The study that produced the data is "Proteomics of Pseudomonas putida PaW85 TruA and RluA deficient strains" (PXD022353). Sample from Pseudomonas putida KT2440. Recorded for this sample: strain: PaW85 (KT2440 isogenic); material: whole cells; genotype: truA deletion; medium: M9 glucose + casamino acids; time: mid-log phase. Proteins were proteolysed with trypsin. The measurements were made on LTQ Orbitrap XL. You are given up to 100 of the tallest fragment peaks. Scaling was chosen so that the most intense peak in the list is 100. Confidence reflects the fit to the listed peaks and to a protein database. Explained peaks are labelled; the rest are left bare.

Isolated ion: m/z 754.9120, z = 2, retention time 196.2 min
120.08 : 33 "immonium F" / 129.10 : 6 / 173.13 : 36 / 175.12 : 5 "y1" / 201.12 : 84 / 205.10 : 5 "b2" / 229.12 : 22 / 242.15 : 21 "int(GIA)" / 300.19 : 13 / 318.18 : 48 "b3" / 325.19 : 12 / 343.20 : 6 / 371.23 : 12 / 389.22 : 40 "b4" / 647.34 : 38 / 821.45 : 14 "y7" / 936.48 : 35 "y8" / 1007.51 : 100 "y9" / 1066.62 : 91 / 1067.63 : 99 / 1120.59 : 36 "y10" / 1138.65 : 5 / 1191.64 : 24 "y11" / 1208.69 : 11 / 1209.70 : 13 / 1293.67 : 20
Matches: {"FGIAIADAEAIYVR": "99%"}
PTMs: none | Molecular formula: C70H109N17O20 | Mass error: +4.0 ppm | Matched intensity: 44% | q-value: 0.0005 | From protein: Diaminopimelate decarboxylase (lysA-II, Q88CF4) | Taxon: Pseudomonas putida